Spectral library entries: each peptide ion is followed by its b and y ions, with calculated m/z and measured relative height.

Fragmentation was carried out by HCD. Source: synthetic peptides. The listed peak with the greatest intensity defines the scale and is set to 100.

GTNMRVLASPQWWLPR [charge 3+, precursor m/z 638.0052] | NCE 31
159.076;6% = b_2
175.119;23% = y_1
272.172;44% = y_2
273.119;2% = b_3
286.171;4% = y_4^2+
385.256;38% = y_3
443.240;3% = y_6^2+
491.767;35% = y_7^2+
514.271;3% = b_10^2+
535.283;5% = y_8^2+
560.261;9% = b_5
571.335;77% = y_4
578.301;3% = b_11^2+
659.329;10% = b_6
671.340;8% = b_12^2+
676.877;3% = y_11^2+
754.928;3% = y_12^2+
757.414;100% = y_5
772.413;20% = b_7
820.448;4% = y_13^2+
820.922;3% = b_14^2+
843.451;40% = b_8
869.448;13% = b_15^2+
877.470;10% = y_14^2+
885.473;23% = y_6
930.483;59% = b_9
982.526;26% = y_7
1069.558;5% = y_8
1140.595;4% = y_9
1155.594;25% = b_11

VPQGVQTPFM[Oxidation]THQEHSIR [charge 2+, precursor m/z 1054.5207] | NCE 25
175.119;16% = y_1
375.235;16% = y_3
382.208;16% = b_4
481.277;42% = b_5
512.294;26% = y_4
609.336;42% = b_6
699.833;16% = y_11^2+
710.383;47% = b_7
814.386;16% = y_13^2+
892.431;21% = y_15^2+
956.460;53% = y_16^2+
1004.987;100% = y_17^2+
1007.502;16% = y_8
1398.658;84% = y_11
1467.705;16% = b_13
1499.706;42% = y_12
1596.748;11% = b_14
1627.765;21% = y_13

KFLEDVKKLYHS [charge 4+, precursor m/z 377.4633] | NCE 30
106.050;25% = y_1
243.109;37% = y_2
276.171;15% = b_2
292.176;100% = y_7^3+
324.179;9% = y_5^2+
330.519;4% = y_8^3+
388.227;78% = y_6^2+
389.255;24% = b_3
406.172;25% = y_3
411.228;3% = y_10^3+
437.761;37% = y_7^2+
495.274;27% = y_8^2+
518.297;6% = b_4
519.256;22% = y_4
559.796;39% = y_9^2+
633.324;15% = b_5
647.351;42% = y_5
775.446;12% = y_6
874.515;3% = y_7
989.541;4% = y_8

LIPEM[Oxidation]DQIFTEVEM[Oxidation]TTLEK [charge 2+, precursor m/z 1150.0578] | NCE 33
147.113;11% = y_1
227.175;9% = b_2
276.155;22% = y_2
389.239;20% = y_3
490.287;32% = y_4
591.335;28% = y_5
738.370;22% = y_6
843.392;5% = b_7
867.413;33% = y_7
956.476;4% = b_8
966.481;27% = y_8
1036.974;22% = y_17^2+
1095.524;25% = y_9
1196.572;55% = y_10
1343.640;100% = y_11
1456.724;31% = y_12
1584.783;7% = y_13
1699.809;10% = y_14

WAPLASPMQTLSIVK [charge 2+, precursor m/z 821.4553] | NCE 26
147.113;2% = y_1
246.181;2% = y_2
258.124;7% = b_2
355.176;2% = b_3
446.297;2% = y_4
468.261;3% = b_4
508.794;2% = y_9^2+
539.298;6% = b_5
552.310;1% = y_10^2+
626.330;3% = b_6
644.371;1% = y_12^2+
660.429;1% = y_6
692.897;100% = y_13^2+
728.416;6% = y_14^2+
919.528;1% = y_8
1016.581;28% = y_9
1103.613;22% = y_10
1174.650;19% = y_11
1287.734;4% = y_12
1384.787;7% = y_13

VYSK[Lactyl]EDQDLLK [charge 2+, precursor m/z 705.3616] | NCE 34
147.113;53% = y_1
260.197;16% = y_2
263.139;23% = b_2
373.281;9% = y_3
488.308;10% = y_4
530.780;13% = y_8^2+
574.296;9% = y_9^2+
616.366;20% = y_5
731.393;32% = y_6
860.436;53% = y_7
1037.442;4% = b_8
1060.552;28% = y_8
1147.584;100% = y_9
1310.647;10% = y_10

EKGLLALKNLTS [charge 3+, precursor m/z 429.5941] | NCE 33
106.050;100% = y_1
207.098;17% = y_2
258.145;23% = b_2
271.171;1% = b_5^2+
315.166;11% = b_3
428.250;23% = b_4
484.300;12% = b_9^2+
540.842;4% = b_10^2+
541.334;19% = b_5
562.320;19% = y_5
612.372;15% = b_6
675.404;8% = y_6
725.456;13% = b_7
746.441;3% = y_7
853.551;8% = b_8
967.594;3% = b_9

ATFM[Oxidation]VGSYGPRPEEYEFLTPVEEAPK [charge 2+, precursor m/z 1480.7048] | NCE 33
147.113;22% = y_1
244.166;100% = y_2
315.203;37% = y_3
444.245;21% = y_4
467.196;7% = b_4
573.288;17% = y_5
769.409;56% = y_7
870.457;14% = y_8
983.541;7% = y_9
1422.715;10% = y_12
1538.694;7% = b_14

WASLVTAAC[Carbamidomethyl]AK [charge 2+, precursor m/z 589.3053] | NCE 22
147.113;3% = y_1
218.150;3% = y_2
258.124;71% = b_2
345.156;23% = b_3
360.689;1% = y_7^2+
378.181;7% = y_3
449.218;13% = y_4
458.240;13% = b_4
460.747;3% = y_9^2+
520.255;18% = y_5
557.308;21% = b_5
621.302;77% = y_6
658.356;3% = b_6
720.371;55% = y_7
729.393;3% = b_7
800.430;1% = b_8
833.455;23% = y_8
920.487;100% = y_9
991.524;16% = y_10

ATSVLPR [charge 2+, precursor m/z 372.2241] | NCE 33
173.092;25% = b_2
175.119;21% = y_1
272.172;35% = y_2
286.182;1% = y_5^2+
359.193;1% = b_4
385.256;21% = y_3
571.356;100% = y_5
672.404;8% = y_6

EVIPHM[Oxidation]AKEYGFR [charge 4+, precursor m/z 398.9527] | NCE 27
175.119;2% = y_1
271.640;1% = y_4^2+
322.187;1% = y_2
379.209;11% = y_3
385.519;15% = y_9^3+
400.208;2% = y_6^2+
417.869;100% = y_10^3+
435.727;2% = y_7^2+
455.564;6% = y_11^3+
509.245;12% = y_8^2+
542.272;14% = y_4
577.774;27% = y_9^2+
626.301;17% = y_10^2+
671.315;9% = y_5
799.410;1% = y_6
870.447;3% = y_7
1017.482;2% = y_8